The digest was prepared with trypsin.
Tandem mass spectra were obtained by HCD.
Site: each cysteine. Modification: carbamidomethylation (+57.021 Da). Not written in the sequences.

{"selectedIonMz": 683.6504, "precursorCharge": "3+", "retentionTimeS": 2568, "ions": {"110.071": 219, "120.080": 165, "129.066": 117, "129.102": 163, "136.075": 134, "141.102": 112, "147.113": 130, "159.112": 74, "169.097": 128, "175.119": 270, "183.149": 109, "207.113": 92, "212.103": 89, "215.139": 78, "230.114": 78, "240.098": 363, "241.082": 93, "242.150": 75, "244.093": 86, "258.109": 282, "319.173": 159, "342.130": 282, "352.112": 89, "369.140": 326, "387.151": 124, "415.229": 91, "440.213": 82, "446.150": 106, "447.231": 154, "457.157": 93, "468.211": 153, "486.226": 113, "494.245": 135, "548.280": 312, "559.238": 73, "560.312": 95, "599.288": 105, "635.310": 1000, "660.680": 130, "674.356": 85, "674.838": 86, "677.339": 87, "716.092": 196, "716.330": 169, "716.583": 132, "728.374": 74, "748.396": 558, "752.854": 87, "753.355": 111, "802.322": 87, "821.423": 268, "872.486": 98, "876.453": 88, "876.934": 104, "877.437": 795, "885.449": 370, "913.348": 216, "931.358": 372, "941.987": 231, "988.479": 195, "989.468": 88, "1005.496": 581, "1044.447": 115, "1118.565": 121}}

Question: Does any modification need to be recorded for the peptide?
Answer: No, there is none to report.

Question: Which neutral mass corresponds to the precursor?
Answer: The m/z less the proton mass (1.00728), all multiplied by 3, is 2047.929 Da.

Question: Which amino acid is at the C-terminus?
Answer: Arginine (R)

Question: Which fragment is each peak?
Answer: 175.119 (y(1)) | 230.114 (a(2)) | 240.098 (b(2)-H2O) | 241.082 (b(2)-NH3) | 242.150 (LQ internal) | 244.093 (NE internal) | 258.109 (b(2)) | 319.173 (y(3)) | 369.140 (b(3)-H2O) | 387.151 (b(3)) | 446.150 (SDNE internal) | 447.231 (y(4)) | 468.211 (b(4)-H2O) | 494.245 (y(9)-H2O 2+) | 548.280 (y(5)) | 635.310 (y(6)) | 748.396 (y(7)) | 802.322 (b(7)) | 877.437 (y(8)) | 913.348 (b(8)-H2O) | 931.358 (b(8)) | 1005.496 (y(9)) | 1044.447 (b(9))

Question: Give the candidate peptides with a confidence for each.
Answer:
  EQEVSDNELQELSTQGSR: very strong

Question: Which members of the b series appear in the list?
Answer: b2, b3, b7, b8 and b9.

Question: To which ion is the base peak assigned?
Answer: The ion y(6) gives the peak at m/z 635.310; it corresponds to the last 6 residues (STQGSR), charge 1+.